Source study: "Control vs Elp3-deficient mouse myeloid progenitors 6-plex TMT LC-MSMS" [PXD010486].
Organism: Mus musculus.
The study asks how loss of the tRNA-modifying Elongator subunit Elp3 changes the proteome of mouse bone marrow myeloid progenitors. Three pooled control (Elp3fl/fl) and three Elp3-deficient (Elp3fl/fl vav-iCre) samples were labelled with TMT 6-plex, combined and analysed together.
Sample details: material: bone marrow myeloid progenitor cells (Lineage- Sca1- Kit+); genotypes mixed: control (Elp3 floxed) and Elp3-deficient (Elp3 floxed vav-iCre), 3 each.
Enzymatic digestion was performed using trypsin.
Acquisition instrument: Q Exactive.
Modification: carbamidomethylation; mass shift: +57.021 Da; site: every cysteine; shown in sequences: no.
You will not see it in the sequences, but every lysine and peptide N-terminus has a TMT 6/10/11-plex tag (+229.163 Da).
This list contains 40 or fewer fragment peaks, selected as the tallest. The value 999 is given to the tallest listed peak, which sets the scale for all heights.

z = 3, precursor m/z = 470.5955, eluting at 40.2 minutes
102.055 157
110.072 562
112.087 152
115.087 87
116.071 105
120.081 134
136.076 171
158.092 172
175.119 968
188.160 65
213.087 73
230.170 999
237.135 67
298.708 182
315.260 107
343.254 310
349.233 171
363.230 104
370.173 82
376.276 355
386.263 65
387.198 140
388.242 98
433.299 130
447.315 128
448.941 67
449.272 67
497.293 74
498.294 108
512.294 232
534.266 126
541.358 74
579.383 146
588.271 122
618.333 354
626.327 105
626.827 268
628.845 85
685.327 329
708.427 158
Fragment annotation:
m/z 230.17: whole tag
m/z 175.12: y1
m/z 618.33: b9(2+)
m/z 685.33: y6
m/z 343.25: b1
m/z 512.29: b7(2+)
m/z 298.71: b3(2+)
m/z 158.09: y1-17
m/z 708.43: b4-17
m/z 102.06: imm(E)
m/z 112.09: imm(R-17)
m/z 579.38: b3-17
m/z 387.20: y3
m/z 534.27: y9(2+)
m/z 588.27: y5
m/z 315.26: a1
m/z 363.23: b4(2+)
m/z 370.17: y3-17
m/z 213.09: int PD
Interpretation: LPREPSNPDR, confident, 99%
PTMs: only the fixed ones | Theoretical neutral mass: 1408.7626 Da | Mass error: +1.5 ppm | Protein match: Eukaryotic translation initiation factor 4B (Eif4b, Q8BGD9) | Protein positions: 126-135 | Observed mass: 1408.765 Da | Stretches of unproven order: P2-R3, S6-N7, P8-D9